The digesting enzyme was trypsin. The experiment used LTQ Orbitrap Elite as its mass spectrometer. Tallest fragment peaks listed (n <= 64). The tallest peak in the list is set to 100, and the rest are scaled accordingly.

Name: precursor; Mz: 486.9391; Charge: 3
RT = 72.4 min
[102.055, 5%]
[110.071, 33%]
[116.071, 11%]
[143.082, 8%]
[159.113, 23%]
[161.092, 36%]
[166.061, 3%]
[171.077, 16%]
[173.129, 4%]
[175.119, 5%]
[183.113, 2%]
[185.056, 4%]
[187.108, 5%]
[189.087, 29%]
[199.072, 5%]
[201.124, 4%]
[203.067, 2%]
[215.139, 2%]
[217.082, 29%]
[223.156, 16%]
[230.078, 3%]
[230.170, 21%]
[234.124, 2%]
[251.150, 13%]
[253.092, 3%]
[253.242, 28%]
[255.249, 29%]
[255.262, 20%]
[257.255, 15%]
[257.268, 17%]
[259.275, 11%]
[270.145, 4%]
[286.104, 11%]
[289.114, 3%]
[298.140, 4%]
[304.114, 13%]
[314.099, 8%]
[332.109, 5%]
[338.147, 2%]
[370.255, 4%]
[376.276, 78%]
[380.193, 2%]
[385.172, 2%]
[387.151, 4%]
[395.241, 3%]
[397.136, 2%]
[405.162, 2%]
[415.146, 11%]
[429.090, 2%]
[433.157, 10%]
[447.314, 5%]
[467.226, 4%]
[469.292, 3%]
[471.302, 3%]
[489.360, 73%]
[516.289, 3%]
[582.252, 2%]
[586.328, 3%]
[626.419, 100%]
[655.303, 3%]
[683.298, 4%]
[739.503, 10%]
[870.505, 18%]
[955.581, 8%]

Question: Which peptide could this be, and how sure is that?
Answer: TSVTDSEIHIK(tmt) - high

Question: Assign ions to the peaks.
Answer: imm. E (102.055), imm. H (110.071), int SV-CO (159.113), a2 (161.092), b2-H2O (171.077), int VT-CO (173.129), int VT-H2O (183.113), int DS-H2O (185.056), int SV (187.108), b2 (189.087), int TD-H2O (199.072), int VT (201.124), int DS (203.067), int TD (217.082), int IH-CO (223.156), cleaved tag (230.170), int IH (251.150), b3-H2O (270.145), int TDS-H2O (286.104), int TDS (304.114), int DSE-H2O (314.099), int DSE (332.109), y4²⁺ (370.255), y1 (376.276), int EIH (380.193), int TDSE (433.157), int SEIH (467.226), y6-H2O²⁺ (469.292), y2 (489.360), y8²⁺ (586.328), y3 (626.419), y4 (739.503), y6 (955.581)

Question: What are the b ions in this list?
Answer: b2.

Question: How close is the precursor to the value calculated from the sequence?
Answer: m/z calculated: 486.9382. Resulting error: +1.8 ppm.

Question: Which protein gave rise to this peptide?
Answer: Retinol dehydrogenase 7-like (A0A3Q2CP54), residues 211 to 221.